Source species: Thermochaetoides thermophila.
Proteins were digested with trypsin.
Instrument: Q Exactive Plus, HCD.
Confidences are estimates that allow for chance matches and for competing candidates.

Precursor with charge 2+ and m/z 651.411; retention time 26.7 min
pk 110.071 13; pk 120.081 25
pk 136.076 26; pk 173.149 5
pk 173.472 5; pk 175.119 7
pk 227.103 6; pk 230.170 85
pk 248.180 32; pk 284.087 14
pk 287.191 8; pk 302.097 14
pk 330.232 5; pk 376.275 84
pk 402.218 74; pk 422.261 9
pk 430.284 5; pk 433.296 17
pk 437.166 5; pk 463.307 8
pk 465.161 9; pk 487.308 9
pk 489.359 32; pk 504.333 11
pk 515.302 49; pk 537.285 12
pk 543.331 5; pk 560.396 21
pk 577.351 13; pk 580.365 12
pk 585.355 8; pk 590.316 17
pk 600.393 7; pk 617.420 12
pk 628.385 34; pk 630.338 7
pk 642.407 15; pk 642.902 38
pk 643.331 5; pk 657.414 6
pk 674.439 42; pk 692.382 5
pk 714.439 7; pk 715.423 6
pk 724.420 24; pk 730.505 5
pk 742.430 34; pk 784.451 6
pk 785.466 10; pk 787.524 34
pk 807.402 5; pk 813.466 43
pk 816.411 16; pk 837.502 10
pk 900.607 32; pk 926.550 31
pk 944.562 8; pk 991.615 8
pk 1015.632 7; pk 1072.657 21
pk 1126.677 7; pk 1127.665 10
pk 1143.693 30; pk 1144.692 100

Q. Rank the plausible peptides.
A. (tmt)-GDILNALK(tmt)
Estimated confidence: 0.99

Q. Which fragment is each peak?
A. 230.17 whole tag | 287.19 b1 | 376.28 y1 | 402.22 b2 | 487.31 a3 | 489.36 y2 | 515.30 b3 | 560.40 y3 | 600.39 a4 | 628.39 b4 | 642.41 prec-H2O²⁺ | 642.90 prec-NH3²⁺ | 657.41 y4-NH3 | 674.44 y4 | 714.44 a5 | 724.42 b5-H2O | 742.43 b5 | 785.47 a6 | 787.52 y5 | 813.47 b6 | 900.61 y6 | 926.55 b7 | 1015.63 y7

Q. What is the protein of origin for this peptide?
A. Glucanase (CTHT_0042000, G0SAE6, Chaetomium thermophilum), residues 62 to 69.